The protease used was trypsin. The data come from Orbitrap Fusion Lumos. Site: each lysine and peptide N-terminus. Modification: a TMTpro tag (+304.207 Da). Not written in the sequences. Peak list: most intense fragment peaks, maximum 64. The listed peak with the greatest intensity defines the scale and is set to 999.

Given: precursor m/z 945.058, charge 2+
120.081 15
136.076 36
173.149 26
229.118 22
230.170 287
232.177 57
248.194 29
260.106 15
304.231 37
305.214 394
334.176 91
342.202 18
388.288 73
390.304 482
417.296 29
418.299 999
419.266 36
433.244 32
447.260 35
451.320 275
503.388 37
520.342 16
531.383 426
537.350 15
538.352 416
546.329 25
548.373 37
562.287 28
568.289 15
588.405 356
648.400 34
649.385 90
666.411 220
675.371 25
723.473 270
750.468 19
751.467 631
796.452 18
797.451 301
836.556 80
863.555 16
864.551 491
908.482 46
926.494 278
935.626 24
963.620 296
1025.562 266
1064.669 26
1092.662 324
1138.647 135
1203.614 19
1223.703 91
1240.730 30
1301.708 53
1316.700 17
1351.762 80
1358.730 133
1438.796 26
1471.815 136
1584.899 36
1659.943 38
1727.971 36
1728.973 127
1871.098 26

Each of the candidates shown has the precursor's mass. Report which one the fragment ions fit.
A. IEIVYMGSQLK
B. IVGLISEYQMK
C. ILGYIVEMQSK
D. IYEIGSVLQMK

Selected: C, ILGYIVEMQSK.

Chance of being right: 99%
Fragment matches: {"451.320": "y1", "538.352": "y2", "666.411": "y3", "797.451": "y4", "926.494": "y5", "1025.562": "y6", "1138.647": "y7", "1301.708": "y8", "1358.730": "y9", "1471.815": "y10", "418.299": "b1", "531.383": "b2", "588.405": "b3", "751.467": "b4", "864.551": "b5", "963.620": "b6", "1092.662": "b7", "1223.703": "b8", "1351.762": "b9", "1438.796": "b10", "520.342": "y2-H2O", "648.400": "y3-H2O", "649.385": "y3-NH3", "908.482": "y5-H2O", "390.304": "a1", "503.388": "a2", "723.473": "a4", "836.556": "a5", "935.626": "a6", "1064.669": "a7", "229.118": "int(VE)", "260.106": "int(MQ)", "334.176": "int(LGY)", "342.202": "int(IVE)", "433.244": "int(GYIV)", "447.260": "int(LGYI)", "136.076": "Imm-Y", "305.214": "intact tag"}